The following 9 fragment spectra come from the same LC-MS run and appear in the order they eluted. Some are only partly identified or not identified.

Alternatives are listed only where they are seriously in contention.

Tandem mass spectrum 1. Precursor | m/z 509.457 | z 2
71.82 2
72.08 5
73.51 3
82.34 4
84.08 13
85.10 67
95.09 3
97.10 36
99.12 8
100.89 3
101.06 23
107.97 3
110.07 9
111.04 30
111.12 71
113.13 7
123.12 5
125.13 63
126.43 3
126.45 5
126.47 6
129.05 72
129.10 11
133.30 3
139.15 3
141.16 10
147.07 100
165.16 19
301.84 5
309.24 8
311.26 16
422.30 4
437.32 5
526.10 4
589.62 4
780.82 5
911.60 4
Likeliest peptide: not identified
Neutral mass: 1016.899 Da

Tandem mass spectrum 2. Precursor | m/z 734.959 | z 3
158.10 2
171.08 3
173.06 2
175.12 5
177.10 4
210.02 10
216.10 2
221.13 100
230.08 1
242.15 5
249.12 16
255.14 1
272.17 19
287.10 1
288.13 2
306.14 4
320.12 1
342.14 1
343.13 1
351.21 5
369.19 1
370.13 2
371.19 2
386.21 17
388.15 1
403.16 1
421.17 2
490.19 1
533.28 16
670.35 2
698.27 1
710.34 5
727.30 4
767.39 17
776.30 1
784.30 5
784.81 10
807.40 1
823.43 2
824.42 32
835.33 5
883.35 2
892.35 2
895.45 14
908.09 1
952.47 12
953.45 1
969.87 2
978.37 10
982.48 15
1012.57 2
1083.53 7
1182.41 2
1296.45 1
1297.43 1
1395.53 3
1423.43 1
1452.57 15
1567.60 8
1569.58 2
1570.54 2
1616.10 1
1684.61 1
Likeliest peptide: no confident match
Neutral mass: 2201.855 Da

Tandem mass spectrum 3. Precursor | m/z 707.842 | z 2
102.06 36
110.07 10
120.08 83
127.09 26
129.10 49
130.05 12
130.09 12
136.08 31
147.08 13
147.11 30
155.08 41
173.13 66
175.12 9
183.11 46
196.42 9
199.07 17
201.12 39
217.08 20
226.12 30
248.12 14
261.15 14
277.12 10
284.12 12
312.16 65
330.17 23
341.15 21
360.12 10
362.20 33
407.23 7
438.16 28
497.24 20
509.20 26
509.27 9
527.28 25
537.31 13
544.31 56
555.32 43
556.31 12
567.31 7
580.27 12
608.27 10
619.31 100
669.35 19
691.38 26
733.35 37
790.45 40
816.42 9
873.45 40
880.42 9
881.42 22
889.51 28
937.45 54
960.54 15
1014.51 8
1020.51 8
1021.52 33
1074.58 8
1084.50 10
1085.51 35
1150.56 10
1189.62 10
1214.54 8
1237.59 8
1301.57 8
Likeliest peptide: not identified
Neutral mass: 1413.669 Da
A peptide near this m/z would explain some peaks: LSEFGFNPDM[+15.9949]IK, charge 2, m/z 707.34; its peaks: y1 147.11, b2 201.12, b3 330.17, y3 407.23, y5 619.31, y6 733.35, y7 880.42, y8 937.45

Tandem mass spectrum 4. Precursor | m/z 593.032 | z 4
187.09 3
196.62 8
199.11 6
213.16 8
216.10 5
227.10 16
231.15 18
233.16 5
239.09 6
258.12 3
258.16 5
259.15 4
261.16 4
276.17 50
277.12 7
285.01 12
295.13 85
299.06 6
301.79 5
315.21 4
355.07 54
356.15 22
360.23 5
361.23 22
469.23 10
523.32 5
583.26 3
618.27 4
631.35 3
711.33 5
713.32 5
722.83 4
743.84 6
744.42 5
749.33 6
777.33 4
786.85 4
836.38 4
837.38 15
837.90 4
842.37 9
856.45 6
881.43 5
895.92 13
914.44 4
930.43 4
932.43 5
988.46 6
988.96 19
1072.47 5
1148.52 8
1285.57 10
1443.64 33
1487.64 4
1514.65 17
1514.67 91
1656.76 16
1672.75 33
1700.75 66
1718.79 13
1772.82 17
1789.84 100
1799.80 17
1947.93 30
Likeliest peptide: no confident match
Neutral mass: 2368.099 Da

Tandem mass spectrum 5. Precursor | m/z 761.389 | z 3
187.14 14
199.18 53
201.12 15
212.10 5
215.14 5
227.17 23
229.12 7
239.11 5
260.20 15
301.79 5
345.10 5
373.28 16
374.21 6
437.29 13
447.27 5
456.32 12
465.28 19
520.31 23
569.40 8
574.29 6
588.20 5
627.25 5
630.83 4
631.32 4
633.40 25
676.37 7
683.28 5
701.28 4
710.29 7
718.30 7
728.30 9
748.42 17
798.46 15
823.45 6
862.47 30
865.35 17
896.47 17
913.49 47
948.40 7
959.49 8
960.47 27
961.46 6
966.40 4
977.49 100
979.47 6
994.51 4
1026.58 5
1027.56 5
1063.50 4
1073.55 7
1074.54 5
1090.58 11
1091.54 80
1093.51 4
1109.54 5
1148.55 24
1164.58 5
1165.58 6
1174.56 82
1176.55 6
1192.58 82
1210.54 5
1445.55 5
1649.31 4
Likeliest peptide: no confident match
Neutral mass: 2281.145 Da

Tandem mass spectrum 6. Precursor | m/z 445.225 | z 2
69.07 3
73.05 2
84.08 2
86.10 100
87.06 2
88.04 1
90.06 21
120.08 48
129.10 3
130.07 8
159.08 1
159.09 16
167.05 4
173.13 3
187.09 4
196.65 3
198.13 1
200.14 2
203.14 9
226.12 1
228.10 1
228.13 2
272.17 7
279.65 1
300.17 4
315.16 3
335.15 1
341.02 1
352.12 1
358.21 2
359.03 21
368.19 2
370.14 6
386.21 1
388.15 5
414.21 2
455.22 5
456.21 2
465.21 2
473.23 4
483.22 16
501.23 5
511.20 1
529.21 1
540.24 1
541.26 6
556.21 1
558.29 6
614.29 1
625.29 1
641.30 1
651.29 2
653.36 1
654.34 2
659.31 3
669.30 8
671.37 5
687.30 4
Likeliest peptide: no peptide assigned
Neutral mass: 888.435 Da

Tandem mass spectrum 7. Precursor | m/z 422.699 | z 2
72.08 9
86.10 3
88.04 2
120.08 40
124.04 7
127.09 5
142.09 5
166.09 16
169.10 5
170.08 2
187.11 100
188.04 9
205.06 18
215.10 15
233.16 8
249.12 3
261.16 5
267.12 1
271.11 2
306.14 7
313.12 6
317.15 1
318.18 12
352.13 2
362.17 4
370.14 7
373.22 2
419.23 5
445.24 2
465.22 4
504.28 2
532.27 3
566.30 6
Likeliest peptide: unidentified
Neutral mass: 843.383 Da

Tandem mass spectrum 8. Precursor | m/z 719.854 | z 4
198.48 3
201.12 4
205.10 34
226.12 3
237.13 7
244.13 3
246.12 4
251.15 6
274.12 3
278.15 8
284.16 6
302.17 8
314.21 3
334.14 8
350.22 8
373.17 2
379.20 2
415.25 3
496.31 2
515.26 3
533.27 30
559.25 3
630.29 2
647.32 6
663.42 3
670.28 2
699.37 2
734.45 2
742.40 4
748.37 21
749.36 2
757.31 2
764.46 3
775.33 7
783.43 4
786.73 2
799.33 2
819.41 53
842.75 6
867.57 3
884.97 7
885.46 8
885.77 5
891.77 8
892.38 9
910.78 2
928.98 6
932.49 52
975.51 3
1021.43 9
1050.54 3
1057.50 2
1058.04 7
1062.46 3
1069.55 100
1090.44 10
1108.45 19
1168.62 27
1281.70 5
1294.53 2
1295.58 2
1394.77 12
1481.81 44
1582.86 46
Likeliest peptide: none found
Neutral mass: 2875.387 Da

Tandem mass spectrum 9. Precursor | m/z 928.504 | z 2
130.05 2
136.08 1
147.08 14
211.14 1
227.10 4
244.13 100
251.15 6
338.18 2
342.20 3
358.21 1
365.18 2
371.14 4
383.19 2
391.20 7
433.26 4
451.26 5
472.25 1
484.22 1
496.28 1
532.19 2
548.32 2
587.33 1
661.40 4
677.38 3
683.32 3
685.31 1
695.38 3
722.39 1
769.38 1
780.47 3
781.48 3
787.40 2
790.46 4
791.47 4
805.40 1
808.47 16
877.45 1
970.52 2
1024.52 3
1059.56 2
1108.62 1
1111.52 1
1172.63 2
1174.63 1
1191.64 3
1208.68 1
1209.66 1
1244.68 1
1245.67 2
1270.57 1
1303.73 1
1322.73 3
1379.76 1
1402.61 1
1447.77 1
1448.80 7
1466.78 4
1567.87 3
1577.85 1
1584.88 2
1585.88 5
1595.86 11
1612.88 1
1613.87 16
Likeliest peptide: no confident match
Neutral mass: 1854.993 Da

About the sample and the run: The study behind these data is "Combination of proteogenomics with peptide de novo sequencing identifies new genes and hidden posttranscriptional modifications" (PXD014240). The sample under study is from Sordaria macrospora. Conditions of this sample: strain: R19027 (wild type); genotype: wild type; genome: PRJNA391581; material: mycelium; time: 7 days; medium: BMM liquid medium; method: trypsin digestion, pH 8. The protease here was trypsin.